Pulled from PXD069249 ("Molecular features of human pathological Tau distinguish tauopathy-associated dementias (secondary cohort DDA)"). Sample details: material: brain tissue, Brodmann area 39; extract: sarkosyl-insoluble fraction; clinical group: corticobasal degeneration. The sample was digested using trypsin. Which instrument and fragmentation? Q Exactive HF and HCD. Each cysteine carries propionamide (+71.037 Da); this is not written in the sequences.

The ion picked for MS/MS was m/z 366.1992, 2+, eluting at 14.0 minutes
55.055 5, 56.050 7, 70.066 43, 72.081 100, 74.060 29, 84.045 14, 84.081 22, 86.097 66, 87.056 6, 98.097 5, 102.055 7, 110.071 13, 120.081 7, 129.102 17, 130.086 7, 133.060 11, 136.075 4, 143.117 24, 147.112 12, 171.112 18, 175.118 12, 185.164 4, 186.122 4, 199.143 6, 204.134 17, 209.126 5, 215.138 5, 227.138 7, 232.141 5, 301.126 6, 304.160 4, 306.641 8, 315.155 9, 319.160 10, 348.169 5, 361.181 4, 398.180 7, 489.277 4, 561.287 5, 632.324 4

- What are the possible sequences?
  1. VALEDGK [confident, 98%]

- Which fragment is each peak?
  V immonium (72.081), E-H2O immonium (84.045), K-NH3 immonium (84.081), L/I immonium (86.097), E immonium (102.055), y1-H2O (129.102), y1-NH3 (130.086), a2 (143.117), y1 (147.112), b2 (171.112), y2-H2O (186.122), y2 (204.134), y3 (319.160), y5 (561.287), y6 (632.324)